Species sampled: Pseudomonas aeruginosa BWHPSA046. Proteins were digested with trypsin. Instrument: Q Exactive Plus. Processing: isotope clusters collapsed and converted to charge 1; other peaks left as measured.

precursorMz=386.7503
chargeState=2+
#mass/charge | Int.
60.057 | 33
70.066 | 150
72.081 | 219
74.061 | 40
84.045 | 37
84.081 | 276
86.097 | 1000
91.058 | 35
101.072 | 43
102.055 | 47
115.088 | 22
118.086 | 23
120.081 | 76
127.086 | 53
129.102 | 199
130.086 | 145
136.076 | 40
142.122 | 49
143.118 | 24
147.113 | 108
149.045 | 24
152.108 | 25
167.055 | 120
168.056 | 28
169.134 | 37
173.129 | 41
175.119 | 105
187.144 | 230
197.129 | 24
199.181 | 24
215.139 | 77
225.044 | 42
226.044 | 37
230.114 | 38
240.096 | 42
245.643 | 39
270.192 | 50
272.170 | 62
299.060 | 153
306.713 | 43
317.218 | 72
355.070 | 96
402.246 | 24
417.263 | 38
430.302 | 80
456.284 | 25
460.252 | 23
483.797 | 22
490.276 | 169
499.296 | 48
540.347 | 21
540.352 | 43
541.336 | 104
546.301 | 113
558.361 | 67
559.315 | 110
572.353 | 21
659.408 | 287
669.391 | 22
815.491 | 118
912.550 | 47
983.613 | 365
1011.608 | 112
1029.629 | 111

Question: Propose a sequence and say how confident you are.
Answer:
* LTQIGLK (0.95)

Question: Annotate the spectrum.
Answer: y1 147.113; y3 317.218; y4 430.302; y5 558.361; y6 659.408; b2 215.139; b4 456.284; y1-H2O 129.102; y1-NH3 130.086; y5-NH3 541.336; b2-H2O 197.129; a2 187.144; T immonium 74.061; Q-NH3 immonium 84.045; K-NH3 immonium 84.081; L/I immonium 86.097; Q immonium 101.072

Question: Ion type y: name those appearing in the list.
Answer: y1, y3, y4, y5 and y6.